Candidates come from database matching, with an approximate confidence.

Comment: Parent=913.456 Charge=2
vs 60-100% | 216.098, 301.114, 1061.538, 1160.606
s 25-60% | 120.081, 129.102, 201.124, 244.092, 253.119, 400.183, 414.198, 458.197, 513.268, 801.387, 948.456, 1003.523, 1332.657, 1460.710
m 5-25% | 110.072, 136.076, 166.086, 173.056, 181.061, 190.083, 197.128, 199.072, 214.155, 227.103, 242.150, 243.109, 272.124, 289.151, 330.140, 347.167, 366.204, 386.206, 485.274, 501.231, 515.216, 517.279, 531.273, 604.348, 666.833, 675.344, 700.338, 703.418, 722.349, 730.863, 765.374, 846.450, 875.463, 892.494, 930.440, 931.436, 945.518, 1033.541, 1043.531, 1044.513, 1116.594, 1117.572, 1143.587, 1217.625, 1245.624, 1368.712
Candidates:
#1 SQNQGGKTFIVGDQISF | confident, 99%
Mods: none | Bond coverage: 14 of 16 | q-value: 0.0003 | Protein match: Glutathione S-transferase P (GSTP1, P09211) | Position in protein: 135-151 | Taxon: Homo sapiens | Order taken from the database: S1-Q2, G6-K7
Interpreted peaks:
imm F: 120.081
y1: 166.086
GD internal: 173.056
b2-NH3: 199.072
IS internal: 201.124
QI-CO internal: 214.155
b2: 216.098
QI internal: 242.150
QN internal: 243.109
DQ internal: 244.092
y2: 253.119
VGD internal: 272.124
GDQ internal: 301.114
b3: 330.140
y3: 366.204
VGDQ internal: 400.183
GDQI internal: 414.198
b4: 458.197
b5: 515.216
b10++: 531.273
b13++: 666.833
b7: 700.338
b14-NH3++: 722.349
b14++: 730.863
y7: 765.374
b8: 801.387
b9-H2O: 930.440
b9-NH3: 931.436
b9: 948.456
a10: 1033.541
b10-H2O: 1043.531
b10-NH3: 1044.513
b10: 1061.538
b11-NH3: 1143.587
b11: 1160.606
b12: 1217.625
b13: 1332.657
y13: 1368.712
b14: 1460.710

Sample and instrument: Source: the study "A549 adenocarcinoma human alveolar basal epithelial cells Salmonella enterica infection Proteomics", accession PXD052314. Species listed for the study: Escherichia coli and Homo sapiens. Sample conditions: strain: A549; material: cells. Prep note: protease digestion skipped. Spectra were recorded on Orbitrap Exploris 480 using HCD fragmentation.